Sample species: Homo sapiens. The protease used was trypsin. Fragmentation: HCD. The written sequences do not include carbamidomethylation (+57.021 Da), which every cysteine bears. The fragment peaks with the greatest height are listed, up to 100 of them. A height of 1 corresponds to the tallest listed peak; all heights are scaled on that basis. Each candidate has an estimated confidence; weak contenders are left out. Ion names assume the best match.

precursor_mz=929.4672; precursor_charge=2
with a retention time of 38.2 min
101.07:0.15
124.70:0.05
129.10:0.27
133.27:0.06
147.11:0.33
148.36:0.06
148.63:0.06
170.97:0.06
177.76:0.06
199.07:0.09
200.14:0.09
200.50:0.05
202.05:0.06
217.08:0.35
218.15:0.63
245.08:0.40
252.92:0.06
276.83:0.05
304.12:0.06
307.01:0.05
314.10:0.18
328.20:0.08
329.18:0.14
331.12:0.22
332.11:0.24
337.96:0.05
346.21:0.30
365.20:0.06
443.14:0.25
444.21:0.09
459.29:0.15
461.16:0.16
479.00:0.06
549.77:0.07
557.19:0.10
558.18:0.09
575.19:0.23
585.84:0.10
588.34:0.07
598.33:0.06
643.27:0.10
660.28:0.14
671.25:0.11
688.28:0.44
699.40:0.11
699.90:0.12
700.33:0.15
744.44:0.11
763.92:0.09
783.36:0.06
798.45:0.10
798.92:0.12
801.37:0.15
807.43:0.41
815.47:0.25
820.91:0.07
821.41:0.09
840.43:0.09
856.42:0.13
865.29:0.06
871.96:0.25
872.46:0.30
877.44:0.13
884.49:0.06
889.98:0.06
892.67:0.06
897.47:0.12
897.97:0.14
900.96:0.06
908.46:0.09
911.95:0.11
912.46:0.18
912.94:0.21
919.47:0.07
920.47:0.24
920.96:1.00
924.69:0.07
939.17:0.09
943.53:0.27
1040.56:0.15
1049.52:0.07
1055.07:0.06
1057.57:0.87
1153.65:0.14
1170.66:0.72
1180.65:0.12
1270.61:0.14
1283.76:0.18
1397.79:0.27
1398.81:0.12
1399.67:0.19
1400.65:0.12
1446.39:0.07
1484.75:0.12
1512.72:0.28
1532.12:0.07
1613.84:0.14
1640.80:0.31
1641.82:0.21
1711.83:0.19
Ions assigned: 147.11 y1 +K, 218.15 y2 +A, 346.21 y3 +Q, 459.29 y4 +L, 588.34 y5 +E, 744.44 y6 +R, 815.47 y7 +A, 943.53 y8 +Q, 1057.57 y9 +N, 1170.66 y10 +L, 585.84 y10^2, 1283.76 y11 +L, 1397.79 y12 +N, 699.40 y12^2, 763.92 y13^2 +E, 1613.84 y14 +S, 807.43 y14^2, 871.96 y15^2 +E, 245.08 b2 +DE, 332.11 b3 +S, 461.16 b4 +E, 575.19 b5 +N, 688.28 b6 +L, 801.37 b7 +L, 1270.61 b11, 1399.67 b12 +E, 700.33 b12^2, 1512.72 b13 +L, 1640.80 b14 +Q, 820.91 b14^2, 1711.83 b15 +A, 856.42 b15^2, 129.10 y1-H2O, 200.14 y2-H2O, 328.20 y3-H2O, 329.18 y3-NH3, 798.45 y7-NH3, 1040.56 y9-NH3, 1153.65 y10-NH3, 798.92 y14-NH3^2, 314.10 b3-H2O, 443.14 b4-H2O, 557.19 b5-H2O, 558.18 b5-NH3, 671.25 b6-NH3, 783.36 b7-H2O, 217.08 a2, 304.12 a3, 660.28 a6, 920.47 p-H2O^2, 920.96 p-NH3^2, 331.12 int. SEN, 444.21 int. SENL, 101.07 imm(Q), 699.90 y12^2+i, 821.41 b14^2+i, 872.46 y15^2+i
Assignment: DESENLLNQARELQAK, confident, 99%
Calculated mass: 1856.9228 Da | Precursor error: -1.6 ppm | Backbone bonds with an ion: 15 of 15 | From protein: Laminin subunit alpha-4 (LAMA4, Q16363) | Protein positions: 667-682 | Organism: Homo sapiens | Neutral mass: 1856.920 Da | Residues the ladder does not order: none